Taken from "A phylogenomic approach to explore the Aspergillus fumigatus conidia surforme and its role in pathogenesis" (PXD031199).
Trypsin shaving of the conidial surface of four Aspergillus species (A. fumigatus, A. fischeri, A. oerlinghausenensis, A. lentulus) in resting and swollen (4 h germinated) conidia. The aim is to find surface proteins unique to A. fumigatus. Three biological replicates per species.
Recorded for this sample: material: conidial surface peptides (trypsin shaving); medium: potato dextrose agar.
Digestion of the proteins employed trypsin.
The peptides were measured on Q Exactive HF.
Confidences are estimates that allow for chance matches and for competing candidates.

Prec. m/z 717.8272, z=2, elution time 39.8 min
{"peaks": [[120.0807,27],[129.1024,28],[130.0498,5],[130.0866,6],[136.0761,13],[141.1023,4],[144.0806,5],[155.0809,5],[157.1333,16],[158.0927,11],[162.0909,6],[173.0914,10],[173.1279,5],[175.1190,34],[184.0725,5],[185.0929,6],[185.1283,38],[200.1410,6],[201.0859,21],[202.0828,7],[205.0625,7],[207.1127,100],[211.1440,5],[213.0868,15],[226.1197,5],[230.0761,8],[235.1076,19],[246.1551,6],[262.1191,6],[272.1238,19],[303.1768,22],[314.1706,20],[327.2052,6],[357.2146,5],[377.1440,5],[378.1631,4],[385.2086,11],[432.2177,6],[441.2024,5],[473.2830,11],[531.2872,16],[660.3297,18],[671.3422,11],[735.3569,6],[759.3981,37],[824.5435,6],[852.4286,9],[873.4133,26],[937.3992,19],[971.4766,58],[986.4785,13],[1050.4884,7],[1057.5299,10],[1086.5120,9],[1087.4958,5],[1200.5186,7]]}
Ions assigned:
y1 +R	175.1190
y2 +Q	303.1768
y3 +E	432.2177
y4 +V	531.2872
y5 +E	660.3297
y6 +V	759.3981
y8 +PD	971.4766
y9 +D	1086.5120
b2 +SF	235.1076
y1-NH3	158.0927
a2	207.1127
internal DP-CO	185.0929
internal ND-CO	202.0828
internal DP	213.0868
internal ND	230.0761
internal FN	262.1191
internal FND	377.1440
imm F	120.0807
Potential peptides:
1. SFNDPDVEVEQR, 0.99
Calculated monoisotopic mass: 1433.6423 Da
Share of listed intensity explained: 50%
Bond coverage: 9 of 11
Measured neutral mass: 1433.640 Da
Stretches of unproven order: S1-F2, P5-D6